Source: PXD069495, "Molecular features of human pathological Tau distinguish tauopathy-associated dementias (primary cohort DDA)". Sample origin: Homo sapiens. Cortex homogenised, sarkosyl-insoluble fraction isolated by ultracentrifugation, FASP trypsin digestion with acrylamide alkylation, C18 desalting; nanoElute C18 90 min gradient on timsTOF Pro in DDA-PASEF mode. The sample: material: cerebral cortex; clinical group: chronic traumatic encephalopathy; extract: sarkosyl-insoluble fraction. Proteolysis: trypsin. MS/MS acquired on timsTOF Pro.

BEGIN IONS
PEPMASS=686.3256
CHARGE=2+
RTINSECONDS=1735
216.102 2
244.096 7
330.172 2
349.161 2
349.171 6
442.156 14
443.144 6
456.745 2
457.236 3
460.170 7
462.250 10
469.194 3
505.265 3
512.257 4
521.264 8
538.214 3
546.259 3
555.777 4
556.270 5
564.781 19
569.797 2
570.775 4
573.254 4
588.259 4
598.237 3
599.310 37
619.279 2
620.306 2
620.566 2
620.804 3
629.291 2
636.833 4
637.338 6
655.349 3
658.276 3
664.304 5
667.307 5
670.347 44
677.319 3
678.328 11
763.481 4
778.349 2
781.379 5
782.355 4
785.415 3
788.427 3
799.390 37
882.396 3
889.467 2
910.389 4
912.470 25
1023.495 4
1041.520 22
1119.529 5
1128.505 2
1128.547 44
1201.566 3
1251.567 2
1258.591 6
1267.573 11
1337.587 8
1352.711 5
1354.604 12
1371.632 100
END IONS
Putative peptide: NESELEAHLC(+71.04)R
Assignment confidence: 99%
Mods: propionamide on C10
Monoisotopic mass: 1370.6249 Da
Intensity explained: 74%
Backbone bonds with an ion: 9 of 10
From protein: Cytoskeleton-associated protein 5 (CKAP5, Q14008)
Residues: 1786-1796
Organism: Homo sapiens
Precursor neutral mass: 1370.637 Da
Interpreted peaks: 216.102: a2 | 244.096: b2 | 349.161: y2 | 442.156: b4-H2O | 443.144: b4-NH3 | 456.745: y7++ | 460.170: b4 | 462.250: y3 | 512.257: y8-H2O++ | 521.264: y8++ | 555.777: y9-H2O++ | 556.270: y9-NH3++ | 564.781: y9++ | 573.254: b5 | 599.310: y4 | 629.291: y10++ | 670.347: y5 | 677.319: prec-H2O++ | 781.379: y6-H2O | 782.355: y6-NH3 | 799.390: y6 | 882.396: a8 | 910.389: b8 | 912.470: y7 | 1023.495: y8-H2O | 1041.520: y8 | 1128.547: y9 | 1371.632: prec